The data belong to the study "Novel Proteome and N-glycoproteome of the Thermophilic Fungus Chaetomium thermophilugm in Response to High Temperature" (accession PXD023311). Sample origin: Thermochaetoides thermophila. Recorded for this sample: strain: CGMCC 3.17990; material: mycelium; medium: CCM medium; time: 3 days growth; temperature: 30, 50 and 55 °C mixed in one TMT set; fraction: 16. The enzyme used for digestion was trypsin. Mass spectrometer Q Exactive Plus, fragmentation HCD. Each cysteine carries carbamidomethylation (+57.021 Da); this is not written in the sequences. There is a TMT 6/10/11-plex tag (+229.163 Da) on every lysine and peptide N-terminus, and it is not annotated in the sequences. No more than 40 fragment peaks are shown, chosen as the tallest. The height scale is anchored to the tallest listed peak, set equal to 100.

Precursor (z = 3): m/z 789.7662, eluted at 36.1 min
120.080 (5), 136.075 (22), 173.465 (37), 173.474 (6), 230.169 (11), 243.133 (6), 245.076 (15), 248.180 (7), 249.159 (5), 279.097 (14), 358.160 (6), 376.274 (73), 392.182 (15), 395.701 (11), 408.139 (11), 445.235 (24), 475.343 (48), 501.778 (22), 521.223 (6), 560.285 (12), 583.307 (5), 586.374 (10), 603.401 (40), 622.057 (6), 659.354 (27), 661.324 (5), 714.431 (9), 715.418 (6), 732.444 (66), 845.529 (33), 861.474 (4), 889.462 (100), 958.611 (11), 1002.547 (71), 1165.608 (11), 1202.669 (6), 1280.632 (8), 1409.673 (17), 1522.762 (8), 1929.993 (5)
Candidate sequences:
1. SQDVMVLYDELIEQVK (0.99)
Mods: only the fixed ones | Formula: C100[13C]8H177N21[15N]2O33S | Mass error: -1.7 ppm | Backbone bonds with an ion: 12 of 15 | Source protein: Uncharacterized protein (CTHT_0063700, G0SEG8) | Protein positions: 41-56 | Organism: Chaetomium thermophilum
Peak assignments:
136.075	Imm-Y
230.169	tag ion
243.133	internal EL
245.076	internal DE
279.097	internal YD
358.160	internal DEL
376.274	y1
392.182	internal LYD
408.139	internal YDE
475.343	y2
521.223	internal LYDE
560.285	b3
586.374	y3-NH3
603.401	y3
659.354	b4
714.431	y4-H2O
715.418	y4-NH3
732.444	y4
845.529	y5
889.462	b6
958.611	y6
1002.547	b7
1165.608	b8
1202.669	y8
1280.632	b9
1409.673	b10
1522.762	b11